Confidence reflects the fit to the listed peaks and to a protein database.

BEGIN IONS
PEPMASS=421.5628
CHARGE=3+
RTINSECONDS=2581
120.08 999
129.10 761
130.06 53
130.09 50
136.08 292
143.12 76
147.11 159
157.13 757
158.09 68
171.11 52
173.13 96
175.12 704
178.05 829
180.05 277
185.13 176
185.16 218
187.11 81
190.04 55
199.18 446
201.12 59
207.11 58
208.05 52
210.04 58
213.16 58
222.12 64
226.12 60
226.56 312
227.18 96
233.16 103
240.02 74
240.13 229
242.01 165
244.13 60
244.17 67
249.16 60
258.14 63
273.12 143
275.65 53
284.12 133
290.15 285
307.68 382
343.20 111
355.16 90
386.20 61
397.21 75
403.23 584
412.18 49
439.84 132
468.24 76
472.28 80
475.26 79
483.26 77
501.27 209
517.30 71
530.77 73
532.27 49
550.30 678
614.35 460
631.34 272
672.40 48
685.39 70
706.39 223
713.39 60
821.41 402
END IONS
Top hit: ALEKDGVFLDR
Probability: 50%
Close rivals: AIEKDGVFLDR (50%)
Leucine and isoleucine cannot be told apart here.
Identified fragments, taking the likeliest candidate: Imm-F = 120.08; a2 = 157.13; y1-NH3 = 158.09; y1 = 175.12; b2 = 185.13; int(EK-H2O) = 240.13; int(KD) = 244.13; int(EK) = 258.14; y2-NH3 = 273.12; y4²⁺ = 275.65; y2 = 290.15; y3-NH3 = 386.20; y3 = 403.23; y8²⁺ = 475.26; y9-H2O²⁺ = 530.77; y4 = 550.30; a7 = 685.39; y6 = 706.39; b7 = 713.39; y7 = 821.41

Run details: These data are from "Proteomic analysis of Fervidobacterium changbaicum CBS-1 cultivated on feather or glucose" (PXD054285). The analysed material came from Fervidobacterium changbaicum. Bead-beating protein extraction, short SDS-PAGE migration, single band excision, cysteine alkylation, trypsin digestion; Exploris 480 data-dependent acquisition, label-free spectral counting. Conditions of this sample: strain: CBS-1; genome: CP026721. Enzymatic digestion was performed using trypsin. Spectrometer: Orbitrap Exploris 480.